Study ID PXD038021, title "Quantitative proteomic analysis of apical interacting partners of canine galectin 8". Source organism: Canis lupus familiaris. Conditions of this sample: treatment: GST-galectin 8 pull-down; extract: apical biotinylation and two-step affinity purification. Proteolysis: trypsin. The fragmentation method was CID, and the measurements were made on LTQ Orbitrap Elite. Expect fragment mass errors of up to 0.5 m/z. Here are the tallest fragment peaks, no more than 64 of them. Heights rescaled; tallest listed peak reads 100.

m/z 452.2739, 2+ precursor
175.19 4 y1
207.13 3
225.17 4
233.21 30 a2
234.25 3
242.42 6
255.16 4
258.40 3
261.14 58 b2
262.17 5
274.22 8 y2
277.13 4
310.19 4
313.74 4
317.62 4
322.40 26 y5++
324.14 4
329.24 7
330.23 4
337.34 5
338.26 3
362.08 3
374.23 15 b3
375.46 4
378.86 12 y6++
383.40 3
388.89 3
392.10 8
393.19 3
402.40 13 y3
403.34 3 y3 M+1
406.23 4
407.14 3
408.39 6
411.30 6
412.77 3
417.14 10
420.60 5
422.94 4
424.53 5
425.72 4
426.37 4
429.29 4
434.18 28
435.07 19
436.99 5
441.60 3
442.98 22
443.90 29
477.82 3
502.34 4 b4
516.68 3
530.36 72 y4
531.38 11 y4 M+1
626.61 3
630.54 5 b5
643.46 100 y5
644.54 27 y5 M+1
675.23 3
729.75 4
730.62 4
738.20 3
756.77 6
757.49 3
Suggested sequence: FLIQQVR
Posterior probability: 99%
Modified residues: none | Error: -0.6 ppm | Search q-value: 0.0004 | Measured neutral mass: 902.533 Da | Residues whose order the peaks leave open: none